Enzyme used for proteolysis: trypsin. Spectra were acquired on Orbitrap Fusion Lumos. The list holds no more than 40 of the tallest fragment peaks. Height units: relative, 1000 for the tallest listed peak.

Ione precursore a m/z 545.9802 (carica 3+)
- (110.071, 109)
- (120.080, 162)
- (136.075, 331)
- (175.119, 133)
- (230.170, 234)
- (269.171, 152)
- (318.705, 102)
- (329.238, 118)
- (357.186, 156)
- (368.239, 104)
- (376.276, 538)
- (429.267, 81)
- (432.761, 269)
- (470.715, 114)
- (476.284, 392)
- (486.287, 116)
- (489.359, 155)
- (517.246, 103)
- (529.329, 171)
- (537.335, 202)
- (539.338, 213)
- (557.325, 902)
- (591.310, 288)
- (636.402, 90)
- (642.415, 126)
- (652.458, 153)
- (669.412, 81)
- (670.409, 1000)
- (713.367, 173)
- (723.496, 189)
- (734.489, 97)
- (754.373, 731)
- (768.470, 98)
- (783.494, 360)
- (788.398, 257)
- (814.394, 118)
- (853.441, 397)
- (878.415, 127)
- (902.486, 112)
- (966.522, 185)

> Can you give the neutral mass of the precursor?
1634.919 Da, the result of (m/z minus 1.00728) times 3.

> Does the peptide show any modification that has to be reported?
Yes. The peptide carries the following: a TMT 6/10/11-plex tag on the N-terminus.

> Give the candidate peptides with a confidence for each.
[TMT6plex]-GAAGALLVYDITSR (99%)

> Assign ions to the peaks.
175.119 y1 | 476.284 y4 | 591.310 y5 | 754.373 y6 | 853.441 y7 | 966.522 y8 | 429.267 b3 | 486.287 b4 | 557.325 b5 | 670.409 b6 | 783.494 b7 | 529.329 a5 | 642.415 a6 | 136.075 Y immonium | 230.170 tag ion